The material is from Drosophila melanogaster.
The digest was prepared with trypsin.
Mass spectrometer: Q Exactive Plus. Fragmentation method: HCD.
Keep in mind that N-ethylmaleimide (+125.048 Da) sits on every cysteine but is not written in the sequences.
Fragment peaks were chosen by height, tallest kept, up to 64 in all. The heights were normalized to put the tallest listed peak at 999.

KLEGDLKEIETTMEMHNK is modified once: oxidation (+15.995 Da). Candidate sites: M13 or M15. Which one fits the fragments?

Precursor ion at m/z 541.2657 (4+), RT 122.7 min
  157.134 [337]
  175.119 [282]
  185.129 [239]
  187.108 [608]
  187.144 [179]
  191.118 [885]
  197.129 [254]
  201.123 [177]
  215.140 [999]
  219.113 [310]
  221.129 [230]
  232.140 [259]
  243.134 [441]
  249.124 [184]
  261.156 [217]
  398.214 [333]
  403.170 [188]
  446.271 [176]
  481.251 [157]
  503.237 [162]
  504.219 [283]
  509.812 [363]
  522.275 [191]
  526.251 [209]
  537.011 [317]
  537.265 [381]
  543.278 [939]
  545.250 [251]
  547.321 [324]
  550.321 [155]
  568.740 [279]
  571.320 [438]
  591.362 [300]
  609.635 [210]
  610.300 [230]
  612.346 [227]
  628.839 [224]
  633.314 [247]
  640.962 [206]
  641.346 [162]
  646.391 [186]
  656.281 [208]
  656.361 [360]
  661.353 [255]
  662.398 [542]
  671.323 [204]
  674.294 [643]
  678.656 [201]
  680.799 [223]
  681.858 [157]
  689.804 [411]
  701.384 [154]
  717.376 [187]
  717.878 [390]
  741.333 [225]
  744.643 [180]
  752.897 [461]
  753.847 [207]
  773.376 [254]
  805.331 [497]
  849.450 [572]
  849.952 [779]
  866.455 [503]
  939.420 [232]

For y4 at 545.250 and y5 at 674.294, M15 gives a match and placement on M13 gives none. Site: M15. Peptide: KLEGDLKEIETTMEM[Oxidation]HNK.

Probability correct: 99%
Explained peaks: 261.156 = y2; 398.214 = y3; 545.250 = y4; 674.294 = y5; 805.331 = y6; 403.170 = y6²⁺; 504.219 = y8²⁺; 568.740 = y9²⁺; 689.804 = y11²⁺; 753.847 = y12²⁺; 640.962 = y16³⁺; 678.656 = y17³⁺; 543.278 = b5; 656.361 = b6; 628.839 = b11²⁺; 481.251 = y4-CH4SO; 656.281 = y5-H2O; 741.333 = y6-CH4SO; 680.799 = y11-H2O²⁺; 526.251 = b5-NH3; 537.011 = p-NH3⁴⁺; 537.265 = p-NH3⁴⁺ iso1